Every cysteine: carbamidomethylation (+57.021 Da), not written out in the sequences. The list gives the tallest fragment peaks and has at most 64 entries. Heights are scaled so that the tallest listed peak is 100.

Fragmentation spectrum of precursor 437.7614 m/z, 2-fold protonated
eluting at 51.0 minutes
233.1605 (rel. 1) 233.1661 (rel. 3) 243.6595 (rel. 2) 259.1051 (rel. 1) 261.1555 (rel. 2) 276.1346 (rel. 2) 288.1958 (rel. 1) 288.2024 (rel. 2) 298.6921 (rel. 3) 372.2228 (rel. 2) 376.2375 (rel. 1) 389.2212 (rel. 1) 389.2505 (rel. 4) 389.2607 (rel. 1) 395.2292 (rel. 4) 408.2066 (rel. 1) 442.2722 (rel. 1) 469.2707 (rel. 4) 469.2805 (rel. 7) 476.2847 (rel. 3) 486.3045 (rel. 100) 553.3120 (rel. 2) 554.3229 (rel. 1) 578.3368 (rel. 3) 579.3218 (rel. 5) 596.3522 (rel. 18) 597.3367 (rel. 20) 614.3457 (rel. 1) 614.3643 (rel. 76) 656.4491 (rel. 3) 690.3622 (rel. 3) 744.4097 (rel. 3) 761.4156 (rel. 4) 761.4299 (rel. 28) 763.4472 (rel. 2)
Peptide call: LFQPTIR 98%
Modifications: none; Intensity explained: 85%; Residues the ladder does not order: I6-R7
Peaks accounted for:
233.1605 (rel. 1)(none) 233.1661 (rel. 3)(a2) 243.6595 (rel. 2)(y4^2) 259.1051 (rel. 1)(none) 261.1555 (rel. 2)(b2) 276.1346 (rel. 2)(FQ internal) 288.1958 (rel. 1)(none) 288.2024 (rel. 2)(y2) 298.6921 (rel. 3)(none) 372.2228 (rel. 2)(y3-NH3) 376.2375 (rel. 1)(none) 389.2212 (rel. 1)(b3) 389.2505 (rel. 4)(y3) 389.2607 (rel. 1)(none) 395.2292 (rel. 4)(none) 408.2066 (rel. 1)(none) 442.2722 (rel. 1)(none) 469.2707 (rel. 4)(none) 469.2805 (rel. 7)(y4-NH3) 476.2847 (rel. 3)(none) 486.3045 (rel. 100)(y4) 553.3120 (rel. 2)(none) 554.3229 (rel. 1)(none) 578.3368 (rel. 3)(none) 579.3218 (rel. 5)(none) 596.3522 (rel. 18)(y5-H2O) 597.3367 (rel. 20)(y5-NH3) 614.3457 (rel. 1)(none) 614.3643 (rel. 76)(y5) 656.4491 (rel. 3)(none) 690.3622 (rel. 3)(none) 744.4097 (rel. 3)(y6-NH3) 761.4156 (rel. 4)(none) 761.4299 (rel. 28)(y6) 763.4472 (rel. 2)(none)

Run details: Protease: trypsin. Measured on timsTOF HT.